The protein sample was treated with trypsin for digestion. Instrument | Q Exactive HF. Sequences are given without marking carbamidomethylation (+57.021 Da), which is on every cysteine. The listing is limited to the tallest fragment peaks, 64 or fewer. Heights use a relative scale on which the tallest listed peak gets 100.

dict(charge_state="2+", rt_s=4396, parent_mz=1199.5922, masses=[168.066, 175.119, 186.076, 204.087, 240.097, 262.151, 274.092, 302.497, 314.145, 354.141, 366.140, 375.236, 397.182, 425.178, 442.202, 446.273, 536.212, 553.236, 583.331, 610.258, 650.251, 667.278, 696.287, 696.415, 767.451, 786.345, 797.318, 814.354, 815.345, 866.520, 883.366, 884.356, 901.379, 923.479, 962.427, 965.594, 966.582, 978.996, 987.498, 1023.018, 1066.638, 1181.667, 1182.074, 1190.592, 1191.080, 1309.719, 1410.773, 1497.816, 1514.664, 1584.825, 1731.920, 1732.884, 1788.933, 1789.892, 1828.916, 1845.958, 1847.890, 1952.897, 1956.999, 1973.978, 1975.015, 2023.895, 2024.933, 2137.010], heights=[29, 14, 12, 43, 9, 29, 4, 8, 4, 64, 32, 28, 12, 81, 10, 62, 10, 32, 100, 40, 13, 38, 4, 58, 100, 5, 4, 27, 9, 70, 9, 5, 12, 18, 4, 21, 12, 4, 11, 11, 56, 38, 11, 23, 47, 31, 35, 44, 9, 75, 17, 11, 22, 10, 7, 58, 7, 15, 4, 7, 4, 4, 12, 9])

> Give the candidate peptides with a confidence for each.
1) [Gln->pyro-Glu]-QQNAQGGFSSTQDTVVALHALSR | 0.99

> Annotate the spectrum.
mz,ion
175.119,y1
262.151,y2
375.236,y3
446.273,y4
583.331,y5
696.415,y6
767.451,y7
866.520,y8
965.594,y9
1066.638,y10
1181.667,y11
1309.719,y12
1410.773,y13
1497.816,y14
1584.825,y15
1731.920,y16
1788.933,y17
1845.958,y18
923.479,y18(2+)
1973.978,y19
987.498,y19(2+)
1023.018,y20(2+)
240.097,b2
354.141,b3
425.178,b4
553.236,b5
610.258,b6
667.278,b7
814.354,b8
901.379,b9
1952.897,b19
2137.010,b21
1828.916,y18-NH3
1956.999,y19-NH3
978.996,y19-NH3(2+)
536.212,b5-NH3
650.251,b7-NH3
797.318,b8-NH3
883.366,b9-H2O
884.356,b9-NH3
1514.664,b15-H2O
397.182,a4
1190.592,precursor-H2O(2+)
1191.080,precursor-NH3(2+)
314.145,int(QNA)
442.202,int(QNAQ)

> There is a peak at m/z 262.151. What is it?
Peak at m/z 262.151, assigned y2: the last 2 residues (SR), charge 1+.